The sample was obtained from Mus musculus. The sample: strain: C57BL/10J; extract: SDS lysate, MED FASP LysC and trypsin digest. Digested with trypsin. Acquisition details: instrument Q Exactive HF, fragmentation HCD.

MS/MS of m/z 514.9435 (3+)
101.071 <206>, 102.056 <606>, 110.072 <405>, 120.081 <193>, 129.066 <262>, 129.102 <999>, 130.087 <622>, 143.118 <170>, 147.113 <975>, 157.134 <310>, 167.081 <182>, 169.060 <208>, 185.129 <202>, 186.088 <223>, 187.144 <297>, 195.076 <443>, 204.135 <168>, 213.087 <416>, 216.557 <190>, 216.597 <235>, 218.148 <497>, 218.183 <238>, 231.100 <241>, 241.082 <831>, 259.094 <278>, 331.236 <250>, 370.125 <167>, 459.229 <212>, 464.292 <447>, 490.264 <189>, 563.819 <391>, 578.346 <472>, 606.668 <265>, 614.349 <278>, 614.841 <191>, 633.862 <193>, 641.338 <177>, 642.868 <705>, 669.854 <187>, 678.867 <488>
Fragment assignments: 147.113 (y1); 218.148 (y2); 331.236 (y3); 464.292 (y8^2+); 578.346 (y10^2+); 642.868 (y11^2+); 259.094 (b2); 129.102 (y1-H2O); 130.087 (y1-NH3); 633.862 (y11-H2O^2+); 241.082 (b2-H2O); 370.125 (b3-H2O); 102.056 (a1); 231.100 (a2); 157.134 (AL-CO internal); 185.129 (AL internal); 101.071 (Q immonium)
Best hit: EEEEVRQQALLAK
Probability correct: 0.99
Mods: none
Molecular formula: C65H111N19O24
Precursor error: +2.4 ppm
Matched intensity: 57%
Protein match: DnaJ homolog subfamily C member 2 (Dnajc2, P54103)
Location: 327-339
Organism: Mus musculus